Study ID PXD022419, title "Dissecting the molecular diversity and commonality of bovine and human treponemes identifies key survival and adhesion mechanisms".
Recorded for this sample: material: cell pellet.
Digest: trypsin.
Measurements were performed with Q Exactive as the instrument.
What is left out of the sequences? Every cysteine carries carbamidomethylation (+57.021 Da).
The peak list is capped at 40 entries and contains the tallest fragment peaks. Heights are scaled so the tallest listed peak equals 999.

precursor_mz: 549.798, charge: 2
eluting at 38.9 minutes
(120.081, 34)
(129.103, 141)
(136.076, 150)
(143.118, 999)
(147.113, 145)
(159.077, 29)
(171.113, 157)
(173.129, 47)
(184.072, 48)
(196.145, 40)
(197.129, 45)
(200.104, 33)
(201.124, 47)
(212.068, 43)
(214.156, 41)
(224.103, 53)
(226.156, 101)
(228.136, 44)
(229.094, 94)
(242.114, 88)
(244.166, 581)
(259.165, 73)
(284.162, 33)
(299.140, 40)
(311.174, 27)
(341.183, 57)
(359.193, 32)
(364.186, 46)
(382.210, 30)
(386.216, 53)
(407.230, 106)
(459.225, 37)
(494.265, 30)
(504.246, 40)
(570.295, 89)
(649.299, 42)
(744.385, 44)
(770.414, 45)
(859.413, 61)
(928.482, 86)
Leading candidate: GIGTTVYYPK (prob. 0.99)
Chemical formula: C52H79N11O15
Matched intensity: 73%
Measured neutral mass: 1097.581 Da
Residues the ladder does not order: G1-I2, T5-V6
Annotation: 129.10 y1-H2O; 136.08 imm(Y); 143.12 a2; 147.11 y1; 159.08 internal GT; 171.11 b2; 173.13 internal TV-CO; 201.12 internal TV; 226.16 y2-H2O; 228.14 b3; 244.17 y2; 311.17 b4-H2O; 359.19 internal GTTV; 364.19 internal TVY; 407.23 y3; 570.30 y4; 770.41 y6; 928.48 y8